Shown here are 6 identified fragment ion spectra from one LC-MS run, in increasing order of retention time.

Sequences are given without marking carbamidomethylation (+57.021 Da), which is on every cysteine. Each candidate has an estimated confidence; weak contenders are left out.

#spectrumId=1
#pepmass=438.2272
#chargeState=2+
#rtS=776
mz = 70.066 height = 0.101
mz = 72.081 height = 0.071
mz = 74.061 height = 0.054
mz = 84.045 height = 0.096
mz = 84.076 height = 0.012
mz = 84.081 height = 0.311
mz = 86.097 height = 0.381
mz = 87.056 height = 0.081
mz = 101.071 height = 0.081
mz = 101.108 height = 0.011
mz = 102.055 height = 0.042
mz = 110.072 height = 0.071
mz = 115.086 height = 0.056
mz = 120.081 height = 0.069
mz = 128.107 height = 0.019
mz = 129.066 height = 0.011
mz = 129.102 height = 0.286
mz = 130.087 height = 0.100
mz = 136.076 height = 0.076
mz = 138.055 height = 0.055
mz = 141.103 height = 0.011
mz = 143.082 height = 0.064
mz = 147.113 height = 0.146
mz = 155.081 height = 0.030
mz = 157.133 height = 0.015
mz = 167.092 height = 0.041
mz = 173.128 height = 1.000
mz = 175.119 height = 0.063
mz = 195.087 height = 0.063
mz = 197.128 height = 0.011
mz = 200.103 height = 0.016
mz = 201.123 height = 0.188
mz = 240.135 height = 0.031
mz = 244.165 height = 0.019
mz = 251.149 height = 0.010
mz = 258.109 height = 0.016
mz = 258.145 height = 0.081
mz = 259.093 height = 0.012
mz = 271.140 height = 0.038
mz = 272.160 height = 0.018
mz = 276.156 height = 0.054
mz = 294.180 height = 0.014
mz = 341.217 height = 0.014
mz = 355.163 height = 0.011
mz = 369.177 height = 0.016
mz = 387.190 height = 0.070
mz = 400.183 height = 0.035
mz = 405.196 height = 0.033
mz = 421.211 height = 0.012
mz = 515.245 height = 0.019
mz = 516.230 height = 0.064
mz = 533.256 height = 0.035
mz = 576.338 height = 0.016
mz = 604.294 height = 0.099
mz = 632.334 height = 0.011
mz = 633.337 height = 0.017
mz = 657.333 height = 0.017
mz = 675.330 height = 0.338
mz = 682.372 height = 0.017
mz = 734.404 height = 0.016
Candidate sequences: {"SLAAQEEK": 0.99}
Ion assignments: 147.113: y1, 276.156: y2, 405.196: y3, 533.256: y4, 604.294: y5, 675.330: y6, 201.123: b2, 272.160: b3, 129.102: y1-18, 130.087: y1-17, 258.145: y2-18, 387.190: y3-18, 515.245: y4-18, 516.230: y4-17, 173.128: a2, 244.165: a3, 115.086: internal-AA-28, 143.082: internal-AA, 200.103: internal-AQ, 258.109: internal-QE, 259.093: internal-EE, 271.140: internal-AAQ, 400.183: internal-AAQE, 84.045: imm(E-18), 84.081: imm(K-17), 86.097: imm(L/I), 101.071: imm(Q), 101.108: imm(K), 102.055: imm(E)

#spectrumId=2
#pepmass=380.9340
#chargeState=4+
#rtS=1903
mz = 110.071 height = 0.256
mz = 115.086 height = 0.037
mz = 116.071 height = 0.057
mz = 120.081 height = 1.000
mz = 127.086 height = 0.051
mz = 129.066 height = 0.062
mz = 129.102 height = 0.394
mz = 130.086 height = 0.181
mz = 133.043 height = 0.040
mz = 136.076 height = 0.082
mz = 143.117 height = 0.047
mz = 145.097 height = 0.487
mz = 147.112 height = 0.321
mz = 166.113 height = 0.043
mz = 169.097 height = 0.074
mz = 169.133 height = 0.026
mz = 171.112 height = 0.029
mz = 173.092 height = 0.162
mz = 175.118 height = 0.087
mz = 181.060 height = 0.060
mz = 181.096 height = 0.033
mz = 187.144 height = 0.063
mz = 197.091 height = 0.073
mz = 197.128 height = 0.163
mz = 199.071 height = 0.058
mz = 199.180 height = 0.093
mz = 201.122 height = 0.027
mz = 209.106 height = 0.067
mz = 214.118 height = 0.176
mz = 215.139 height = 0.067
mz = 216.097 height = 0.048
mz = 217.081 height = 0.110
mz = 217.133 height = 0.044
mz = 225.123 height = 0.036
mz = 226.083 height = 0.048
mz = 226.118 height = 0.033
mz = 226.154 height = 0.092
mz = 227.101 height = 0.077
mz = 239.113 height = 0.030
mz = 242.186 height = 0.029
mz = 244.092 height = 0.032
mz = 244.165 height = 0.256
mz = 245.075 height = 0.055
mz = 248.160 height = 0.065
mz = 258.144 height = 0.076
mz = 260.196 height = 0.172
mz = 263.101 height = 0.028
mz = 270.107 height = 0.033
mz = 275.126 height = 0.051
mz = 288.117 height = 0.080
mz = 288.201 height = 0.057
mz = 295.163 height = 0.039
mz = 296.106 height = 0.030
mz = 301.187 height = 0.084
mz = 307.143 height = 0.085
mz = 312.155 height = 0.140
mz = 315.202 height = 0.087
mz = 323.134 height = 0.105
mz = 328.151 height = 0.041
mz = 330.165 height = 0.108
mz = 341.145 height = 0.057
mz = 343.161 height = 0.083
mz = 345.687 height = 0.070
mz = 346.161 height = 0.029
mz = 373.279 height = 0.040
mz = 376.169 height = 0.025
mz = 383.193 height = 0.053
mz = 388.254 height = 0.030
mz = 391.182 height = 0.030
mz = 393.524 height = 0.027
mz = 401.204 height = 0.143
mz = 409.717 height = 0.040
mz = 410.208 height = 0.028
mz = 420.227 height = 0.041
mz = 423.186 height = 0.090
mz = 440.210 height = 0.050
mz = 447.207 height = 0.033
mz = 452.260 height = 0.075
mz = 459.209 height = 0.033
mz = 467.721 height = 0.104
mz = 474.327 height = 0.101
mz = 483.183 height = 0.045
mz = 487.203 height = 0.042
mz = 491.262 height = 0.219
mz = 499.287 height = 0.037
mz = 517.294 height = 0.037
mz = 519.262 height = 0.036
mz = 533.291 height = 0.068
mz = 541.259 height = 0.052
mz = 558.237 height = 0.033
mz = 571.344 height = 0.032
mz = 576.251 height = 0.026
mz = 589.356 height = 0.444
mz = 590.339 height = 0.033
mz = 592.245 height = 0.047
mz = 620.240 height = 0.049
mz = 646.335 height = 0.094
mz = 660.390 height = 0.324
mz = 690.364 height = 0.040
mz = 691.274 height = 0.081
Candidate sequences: {"VNEPFDETHHAPK": 0.99}
Ion assignments: 147.112: y1, 244.165: y2, 315.202: y3, 452.260: y4, 295.163: y5^2, 690.364: y6, 345.687: y6^2, 410.208: y7^2, 467.721: y8^2, 541.259: y9^2, 393.524: y10^3, 214.118: b2, 343.161: b3, 440.210: b4, 129.102: y1-18, 130.086: y1-17, 226.154: y2-18, 401.204: y7-18^2, 459.209: y8-17^2, 197.091: b2-17, 423.186: b4-17, 323.134: internal-NEP-18, 341.145: internal-NEP, 346.161: internal-HHA, 376.169: internal-THH, 447.207: internal-THHA, 483.183: internal-DETH, 110.071: imm(H), 120.081: imm(F)

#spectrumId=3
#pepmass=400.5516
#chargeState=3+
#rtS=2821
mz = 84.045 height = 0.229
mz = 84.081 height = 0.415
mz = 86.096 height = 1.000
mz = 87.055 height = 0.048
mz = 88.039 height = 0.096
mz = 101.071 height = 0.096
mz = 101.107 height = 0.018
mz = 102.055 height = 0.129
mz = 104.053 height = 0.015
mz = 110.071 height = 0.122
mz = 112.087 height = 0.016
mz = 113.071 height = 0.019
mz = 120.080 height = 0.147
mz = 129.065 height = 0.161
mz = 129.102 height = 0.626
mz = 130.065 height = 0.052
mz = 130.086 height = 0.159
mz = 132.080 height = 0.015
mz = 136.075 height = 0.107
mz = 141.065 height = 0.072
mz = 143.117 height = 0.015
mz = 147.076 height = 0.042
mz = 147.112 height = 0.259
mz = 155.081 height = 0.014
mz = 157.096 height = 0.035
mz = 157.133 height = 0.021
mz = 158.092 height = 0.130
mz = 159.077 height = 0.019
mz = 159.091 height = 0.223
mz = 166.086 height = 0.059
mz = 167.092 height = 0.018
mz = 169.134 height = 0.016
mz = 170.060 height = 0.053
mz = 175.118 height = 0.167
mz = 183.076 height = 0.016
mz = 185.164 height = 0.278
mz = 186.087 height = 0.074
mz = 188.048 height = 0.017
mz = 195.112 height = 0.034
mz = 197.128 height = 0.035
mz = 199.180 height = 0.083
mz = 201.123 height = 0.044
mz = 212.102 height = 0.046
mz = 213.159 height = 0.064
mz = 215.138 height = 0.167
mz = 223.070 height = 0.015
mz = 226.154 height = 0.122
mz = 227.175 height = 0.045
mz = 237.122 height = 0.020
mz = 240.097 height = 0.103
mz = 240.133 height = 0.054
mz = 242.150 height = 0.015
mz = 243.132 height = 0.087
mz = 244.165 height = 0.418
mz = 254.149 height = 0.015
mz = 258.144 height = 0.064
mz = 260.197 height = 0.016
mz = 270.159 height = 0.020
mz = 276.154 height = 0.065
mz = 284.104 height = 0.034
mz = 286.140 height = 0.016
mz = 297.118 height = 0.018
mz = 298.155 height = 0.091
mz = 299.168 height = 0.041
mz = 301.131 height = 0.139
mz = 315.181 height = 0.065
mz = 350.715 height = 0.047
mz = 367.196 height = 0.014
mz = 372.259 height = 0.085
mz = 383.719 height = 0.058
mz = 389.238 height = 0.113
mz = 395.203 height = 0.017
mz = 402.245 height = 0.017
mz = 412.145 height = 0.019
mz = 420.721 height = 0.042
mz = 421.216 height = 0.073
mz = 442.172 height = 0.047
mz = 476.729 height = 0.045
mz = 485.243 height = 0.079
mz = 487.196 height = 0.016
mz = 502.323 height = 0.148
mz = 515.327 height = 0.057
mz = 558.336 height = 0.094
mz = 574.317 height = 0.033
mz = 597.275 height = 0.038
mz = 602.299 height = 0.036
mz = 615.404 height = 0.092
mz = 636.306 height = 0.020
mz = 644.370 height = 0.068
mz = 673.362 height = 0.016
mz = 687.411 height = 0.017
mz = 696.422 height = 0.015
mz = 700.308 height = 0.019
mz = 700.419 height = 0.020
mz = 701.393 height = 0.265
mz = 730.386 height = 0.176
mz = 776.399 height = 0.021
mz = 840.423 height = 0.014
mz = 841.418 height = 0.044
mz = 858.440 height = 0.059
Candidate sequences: {"VLEQGDWKPK": 0.99}
Ion assignments: 147.112: y1, 244.165: y2, 372.259: y3, 558.336: y4, 673.362: y5, 730.386: y6, 858.440: y7, 213.159: b2, 129.102: y1-18, 130.086: y1-17, 226.154: y2-18, 840.423: y7-18, 841.418: y7-17, 420.721: y7-18^2, 421.216: y7-17^2, 485.243: y8-18^2, 185.164: a2, 84.045: imm(E-18), 84.081: imm(K-17), 86.096: imm(L/I), 88.039: imm(D), 101.071: imm(Q), 101.107: imm(K), 102.055: imm(E), 159.091: imm(W)

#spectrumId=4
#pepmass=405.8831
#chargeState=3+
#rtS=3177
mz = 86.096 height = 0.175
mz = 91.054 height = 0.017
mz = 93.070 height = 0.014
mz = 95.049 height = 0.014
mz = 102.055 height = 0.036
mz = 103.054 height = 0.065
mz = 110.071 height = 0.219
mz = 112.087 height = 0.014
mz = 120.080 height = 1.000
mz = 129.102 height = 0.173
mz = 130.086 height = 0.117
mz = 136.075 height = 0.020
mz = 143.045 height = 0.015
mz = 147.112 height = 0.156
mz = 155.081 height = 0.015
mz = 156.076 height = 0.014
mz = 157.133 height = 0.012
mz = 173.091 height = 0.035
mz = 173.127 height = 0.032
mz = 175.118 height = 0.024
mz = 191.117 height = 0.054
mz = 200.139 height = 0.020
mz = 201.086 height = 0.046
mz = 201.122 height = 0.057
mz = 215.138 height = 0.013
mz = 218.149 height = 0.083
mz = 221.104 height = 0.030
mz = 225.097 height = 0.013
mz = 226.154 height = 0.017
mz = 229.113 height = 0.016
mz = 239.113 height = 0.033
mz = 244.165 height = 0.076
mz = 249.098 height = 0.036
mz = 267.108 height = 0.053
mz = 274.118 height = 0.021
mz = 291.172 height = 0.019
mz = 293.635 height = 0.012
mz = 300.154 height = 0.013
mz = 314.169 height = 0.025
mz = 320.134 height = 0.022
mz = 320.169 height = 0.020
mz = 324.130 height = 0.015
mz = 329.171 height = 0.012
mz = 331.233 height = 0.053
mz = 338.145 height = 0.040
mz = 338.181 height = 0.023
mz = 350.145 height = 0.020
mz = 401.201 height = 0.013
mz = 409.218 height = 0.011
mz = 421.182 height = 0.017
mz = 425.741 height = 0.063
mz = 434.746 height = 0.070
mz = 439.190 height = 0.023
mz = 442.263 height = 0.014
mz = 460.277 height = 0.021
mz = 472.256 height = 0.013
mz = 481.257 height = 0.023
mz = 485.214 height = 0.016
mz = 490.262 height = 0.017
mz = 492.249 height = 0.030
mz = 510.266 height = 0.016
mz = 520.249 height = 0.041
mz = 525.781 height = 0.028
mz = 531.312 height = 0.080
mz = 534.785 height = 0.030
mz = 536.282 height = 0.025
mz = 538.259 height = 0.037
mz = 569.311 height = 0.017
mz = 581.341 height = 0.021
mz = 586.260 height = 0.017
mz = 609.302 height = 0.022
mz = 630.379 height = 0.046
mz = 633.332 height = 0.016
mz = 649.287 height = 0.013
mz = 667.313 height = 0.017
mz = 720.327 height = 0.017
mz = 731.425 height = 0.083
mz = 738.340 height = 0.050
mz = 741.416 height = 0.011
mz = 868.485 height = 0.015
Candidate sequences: {"FAEHTVAELAK": 0.99}
Ion assignments: 147.112: y1, 218.149: y2, 331.233: y3, 460.277: y4, 531.312: y5, 630.379: y6, 731.425: y7, 868.485: y8, 434.746: y8^2, 534.785: y10^2, 485.214: b4, 586.260: b5, 293.635: b5^2, 129.102: y1-18, 130.086: y1-17, 200.139: y2-18, 201.122: y2-17, 442.263: y4-18, 425.741: y8-18^2, 490.262: y9-18^2, 525.781: y10-18^2, 667.313: b6-18, 191.117: a2, 173.091: internal-AE-28, 201.086: internal-AE, 221.104: internal-HT-18, 239.113: internal-HT, 249.098: internal-EH-18, 267.108: internal-EH, 300.154: internal-VAE, 314.169: internal-AEL, 320.134: internal-AEH-18, 320.169: internal-HTV-18, 338.145: internal-AEH, 338.181: internal-HTV, 401.201: internal-TVAE, 409.218: internal-HTVA, 439.190: internal-AEHT, 86.096: imm(L/I), 102.055: imm(E), 110.071: imm(H), 120.080: imm(F)

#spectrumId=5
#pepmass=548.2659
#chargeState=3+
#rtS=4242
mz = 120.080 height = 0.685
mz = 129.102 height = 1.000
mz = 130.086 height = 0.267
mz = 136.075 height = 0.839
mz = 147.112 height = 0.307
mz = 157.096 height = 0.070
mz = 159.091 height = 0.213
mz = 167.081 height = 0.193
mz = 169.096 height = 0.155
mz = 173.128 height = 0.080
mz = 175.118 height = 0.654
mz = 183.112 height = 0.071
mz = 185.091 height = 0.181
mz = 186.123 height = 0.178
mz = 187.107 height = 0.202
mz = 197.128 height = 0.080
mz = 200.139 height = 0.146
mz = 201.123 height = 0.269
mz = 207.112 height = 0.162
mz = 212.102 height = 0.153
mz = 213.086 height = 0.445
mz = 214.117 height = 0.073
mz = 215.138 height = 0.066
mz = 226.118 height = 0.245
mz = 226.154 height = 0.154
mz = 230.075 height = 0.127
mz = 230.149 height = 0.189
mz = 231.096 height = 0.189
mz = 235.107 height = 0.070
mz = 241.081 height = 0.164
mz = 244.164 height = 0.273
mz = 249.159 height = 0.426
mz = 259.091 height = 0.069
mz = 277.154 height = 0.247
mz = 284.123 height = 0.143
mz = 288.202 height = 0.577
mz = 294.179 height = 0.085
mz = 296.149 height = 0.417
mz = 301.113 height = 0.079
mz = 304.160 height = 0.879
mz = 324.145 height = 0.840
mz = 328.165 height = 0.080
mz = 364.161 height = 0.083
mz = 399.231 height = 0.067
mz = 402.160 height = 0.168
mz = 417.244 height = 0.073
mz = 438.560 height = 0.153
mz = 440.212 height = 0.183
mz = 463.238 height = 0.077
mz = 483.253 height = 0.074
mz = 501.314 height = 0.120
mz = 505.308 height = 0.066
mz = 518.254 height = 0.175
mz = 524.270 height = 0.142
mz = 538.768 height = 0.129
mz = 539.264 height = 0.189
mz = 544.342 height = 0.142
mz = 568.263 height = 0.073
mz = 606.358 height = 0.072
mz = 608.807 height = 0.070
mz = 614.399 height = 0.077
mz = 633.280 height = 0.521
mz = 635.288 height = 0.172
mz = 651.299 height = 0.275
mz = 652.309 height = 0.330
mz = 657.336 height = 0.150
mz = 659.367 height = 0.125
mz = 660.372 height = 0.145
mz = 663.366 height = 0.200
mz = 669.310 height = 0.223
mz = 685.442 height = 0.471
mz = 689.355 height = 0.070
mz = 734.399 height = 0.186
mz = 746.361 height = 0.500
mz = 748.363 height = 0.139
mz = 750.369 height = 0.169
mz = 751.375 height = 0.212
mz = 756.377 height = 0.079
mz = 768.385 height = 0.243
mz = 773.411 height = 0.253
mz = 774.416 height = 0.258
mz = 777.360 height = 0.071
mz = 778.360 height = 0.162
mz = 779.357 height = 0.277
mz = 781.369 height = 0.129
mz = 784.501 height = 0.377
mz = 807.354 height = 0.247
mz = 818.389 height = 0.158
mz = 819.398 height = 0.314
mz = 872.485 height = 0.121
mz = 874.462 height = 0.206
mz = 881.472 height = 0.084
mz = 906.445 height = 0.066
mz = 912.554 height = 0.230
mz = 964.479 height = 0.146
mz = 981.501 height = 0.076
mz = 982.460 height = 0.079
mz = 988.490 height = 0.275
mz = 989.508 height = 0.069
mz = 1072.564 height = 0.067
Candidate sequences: {"EEAPDINKLDVDER": 0.99}
Ion assignments: 175.118: y1, 304.160: y2, 518.254: y4, 633.280: y5, 746.361: y6, 874.462: y7, 988.490: y8, 608.807: y10^2, 657.336: y11^2, 438.560: y11^3, 259.091: b2, 402.160: y3-17, 748.363: y13-18^2, 241.081: b2-18, 440.212: b8-18^2, 231.096: a2

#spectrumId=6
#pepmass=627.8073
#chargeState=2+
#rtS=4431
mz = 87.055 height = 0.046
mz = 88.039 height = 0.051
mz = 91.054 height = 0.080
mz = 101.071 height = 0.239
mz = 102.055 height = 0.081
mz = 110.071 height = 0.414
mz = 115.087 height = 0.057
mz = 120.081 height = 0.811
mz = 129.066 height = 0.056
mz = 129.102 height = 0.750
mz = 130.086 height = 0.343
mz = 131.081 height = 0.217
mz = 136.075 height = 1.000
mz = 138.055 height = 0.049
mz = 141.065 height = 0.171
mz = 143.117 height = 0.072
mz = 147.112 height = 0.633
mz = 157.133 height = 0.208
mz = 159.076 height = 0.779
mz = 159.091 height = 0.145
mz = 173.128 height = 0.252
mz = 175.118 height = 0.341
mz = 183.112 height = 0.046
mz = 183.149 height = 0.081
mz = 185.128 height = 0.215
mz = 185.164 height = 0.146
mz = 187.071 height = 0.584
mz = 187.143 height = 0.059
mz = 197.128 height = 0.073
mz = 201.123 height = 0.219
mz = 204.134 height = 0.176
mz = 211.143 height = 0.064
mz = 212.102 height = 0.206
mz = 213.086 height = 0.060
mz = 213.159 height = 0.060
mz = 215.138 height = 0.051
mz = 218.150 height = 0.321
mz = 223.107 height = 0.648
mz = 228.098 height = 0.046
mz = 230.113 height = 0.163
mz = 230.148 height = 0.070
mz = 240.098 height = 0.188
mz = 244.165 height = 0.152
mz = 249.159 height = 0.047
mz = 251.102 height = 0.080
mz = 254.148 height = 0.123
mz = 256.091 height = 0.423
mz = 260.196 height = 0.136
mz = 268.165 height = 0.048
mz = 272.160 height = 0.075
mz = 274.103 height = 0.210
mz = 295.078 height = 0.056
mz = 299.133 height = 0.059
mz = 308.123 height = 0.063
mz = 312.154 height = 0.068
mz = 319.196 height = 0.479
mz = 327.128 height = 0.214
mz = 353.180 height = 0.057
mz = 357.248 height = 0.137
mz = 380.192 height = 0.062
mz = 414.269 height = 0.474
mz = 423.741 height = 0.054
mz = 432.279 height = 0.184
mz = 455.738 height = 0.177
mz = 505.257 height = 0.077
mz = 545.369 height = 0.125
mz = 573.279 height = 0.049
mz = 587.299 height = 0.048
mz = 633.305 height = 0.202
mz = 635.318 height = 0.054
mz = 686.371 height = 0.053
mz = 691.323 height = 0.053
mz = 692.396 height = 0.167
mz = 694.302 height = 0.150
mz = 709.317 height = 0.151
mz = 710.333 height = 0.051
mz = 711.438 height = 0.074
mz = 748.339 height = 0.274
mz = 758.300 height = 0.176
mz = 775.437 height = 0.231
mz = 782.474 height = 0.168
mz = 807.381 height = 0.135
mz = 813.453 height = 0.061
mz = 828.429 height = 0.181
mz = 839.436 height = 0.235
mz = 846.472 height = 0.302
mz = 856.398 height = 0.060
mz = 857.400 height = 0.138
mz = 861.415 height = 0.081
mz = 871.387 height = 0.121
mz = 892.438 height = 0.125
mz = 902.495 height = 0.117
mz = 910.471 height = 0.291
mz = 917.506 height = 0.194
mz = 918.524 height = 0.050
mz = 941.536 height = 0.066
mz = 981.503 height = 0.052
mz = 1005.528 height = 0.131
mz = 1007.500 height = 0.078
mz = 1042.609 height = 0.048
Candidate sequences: {"DASAAM(+15.99)M(+15.99)LLTAK": 0.99}
Ion assignments: 147.112: y1, 218.150: y2, 319.196: y3, 432.279: y4, 545.369: y5, 692.396: y6, 839.436: y7, 910.471: y8, 455.738: y8^2, 981.503: y9, 187.071: b2, 274.103: b3, 129.102: y1-18, 130.086: y1-17, 201.123: y2-17, 414.269: y4-18, 775.437: y7-64, 846.472: y8-64, 423.741: y8-64^2, 917.506: y9-64, 256.091: b3-18, 327.128: b4-18, 88.039: a1, 159.076: a2, 212.102: internal-ASA-18, 230.113: internal-ASA

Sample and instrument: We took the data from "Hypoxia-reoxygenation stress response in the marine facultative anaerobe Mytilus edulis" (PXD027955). The sample under study is from Mytilus edulis. Sample details: material: digestive gland mitochondria; extract: phosphoprotein enrichment; treatment: normoxic control. enzyme=trypsin. Acquisition instrument: Q Exactive.